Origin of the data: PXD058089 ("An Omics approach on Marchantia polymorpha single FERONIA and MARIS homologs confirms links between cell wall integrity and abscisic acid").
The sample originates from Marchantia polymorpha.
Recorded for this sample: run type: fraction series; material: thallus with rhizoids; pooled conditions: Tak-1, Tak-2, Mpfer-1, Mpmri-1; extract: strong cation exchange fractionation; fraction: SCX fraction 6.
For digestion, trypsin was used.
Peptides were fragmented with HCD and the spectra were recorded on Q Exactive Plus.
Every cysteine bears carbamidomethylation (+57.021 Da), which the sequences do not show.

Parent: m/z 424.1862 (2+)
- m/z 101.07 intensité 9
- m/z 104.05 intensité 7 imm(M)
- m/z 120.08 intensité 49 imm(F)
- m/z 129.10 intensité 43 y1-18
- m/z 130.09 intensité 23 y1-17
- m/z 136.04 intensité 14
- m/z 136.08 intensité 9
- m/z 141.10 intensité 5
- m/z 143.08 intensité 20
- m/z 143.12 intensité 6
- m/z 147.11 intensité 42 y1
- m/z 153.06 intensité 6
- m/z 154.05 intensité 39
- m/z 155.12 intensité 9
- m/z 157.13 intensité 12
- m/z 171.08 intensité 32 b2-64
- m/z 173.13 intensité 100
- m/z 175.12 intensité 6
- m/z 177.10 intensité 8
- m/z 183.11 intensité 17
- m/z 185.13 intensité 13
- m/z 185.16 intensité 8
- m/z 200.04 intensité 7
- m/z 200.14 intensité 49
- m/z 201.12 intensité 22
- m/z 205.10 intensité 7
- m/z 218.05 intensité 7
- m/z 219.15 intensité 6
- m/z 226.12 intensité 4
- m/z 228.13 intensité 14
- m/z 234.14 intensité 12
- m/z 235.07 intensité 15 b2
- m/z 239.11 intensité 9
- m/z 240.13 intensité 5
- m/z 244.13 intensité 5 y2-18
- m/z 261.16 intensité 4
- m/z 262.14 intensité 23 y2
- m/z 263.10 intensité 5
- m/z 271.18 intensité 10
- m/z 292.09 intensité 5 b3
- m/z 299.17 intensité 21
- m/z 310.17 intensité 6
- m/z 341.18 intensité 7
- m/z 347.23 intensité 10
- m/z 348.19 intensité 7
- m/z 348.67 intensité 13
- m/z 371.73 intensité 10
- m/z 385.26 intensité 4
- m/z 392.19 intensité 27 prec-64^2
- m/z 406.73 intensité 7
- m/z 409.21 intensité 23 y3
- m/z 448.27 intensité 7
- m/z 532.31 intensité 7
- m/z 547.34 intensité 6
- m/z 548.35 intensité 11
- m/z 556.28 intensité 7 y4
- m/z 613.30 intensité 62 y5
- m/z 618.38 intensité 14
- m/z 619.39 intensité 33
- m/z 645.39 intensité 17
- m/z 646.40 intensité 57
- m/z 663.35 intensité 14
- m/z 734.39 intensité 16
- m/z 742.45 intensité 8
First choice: SM(ox)GFFDK
Probability: 99%
Modified residues: oxidation on M2
Elemental formula: C38H54N8O12S
Share of listed intensity explained: 34%
Bond coverage: 5 of 6
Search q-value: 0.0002
Source protein: alanine transaminase (AXG93_4620s2190, A0A176VX62)
Location: 330-336
Observed mass: 846.358 Da
Order not fixed by the main ion series: S1-M2
Another precursor seems to contribute: IAMALSGGK, charge 2, m/z 424.24; its peaks: b2 185.13, y3 261.16, y4 348.19, y6 532.31, y7 663.35, y8 734.39